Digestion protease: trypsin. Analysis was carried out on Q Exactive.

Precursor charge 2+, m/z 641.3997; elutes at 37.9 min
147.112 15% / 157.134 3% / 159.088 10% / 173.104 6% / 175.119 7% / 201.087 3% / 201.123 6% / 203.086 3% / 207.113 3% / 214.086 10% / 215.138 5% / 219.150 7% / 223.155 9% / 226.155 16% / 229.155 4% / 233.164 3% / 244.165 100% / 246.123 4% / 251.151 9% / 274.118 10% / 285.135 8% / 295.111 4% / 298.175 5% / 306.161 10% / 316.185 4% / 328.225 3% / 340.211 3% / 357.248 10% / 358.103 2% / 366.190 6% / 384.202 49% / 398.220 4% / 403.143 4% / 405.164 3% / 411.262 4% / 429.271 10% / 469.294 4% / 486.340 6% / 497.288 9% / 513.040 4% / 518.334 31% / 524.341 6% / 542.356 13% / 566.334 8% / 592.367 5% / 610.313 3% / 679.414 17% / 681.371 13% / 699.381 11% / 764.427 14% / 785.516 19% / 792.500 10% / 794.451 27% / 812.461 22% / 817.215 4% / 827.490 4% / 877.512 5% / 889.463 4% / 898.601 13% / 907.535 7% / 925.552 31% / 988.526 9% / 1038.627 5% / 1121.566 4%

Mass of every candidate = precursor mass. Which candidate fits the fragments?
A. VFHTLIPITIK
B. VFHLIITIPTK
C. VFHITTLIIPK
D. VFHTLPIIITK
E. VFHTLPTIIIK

Candidate C: VFHITTLIIPK.

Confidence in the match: 99%
Fragment ions:
y1	147.112
internal IT	215.138
a2	219.150
internal HI-CO	223.155
y2-H2O	226.155
y2	244.165
internal HI	251.151
internal FH	285.135
internal ITT-H2O	298.175
internal ITT	316.185
internal TLI	328.225
y3	357.248
b3-H2O	366.190
b3	384.202
internal FHI	398.220
internal ITTL	429.271
a4	469.294
b4	497.288
y9++	518.334
b6-H2O	681.371
b6	699.381
y7	785.516
b7-H2O	794.451
b7	812.461
y8	898.601
b8-H2O	907.535
b8	925.552
b9	1038.627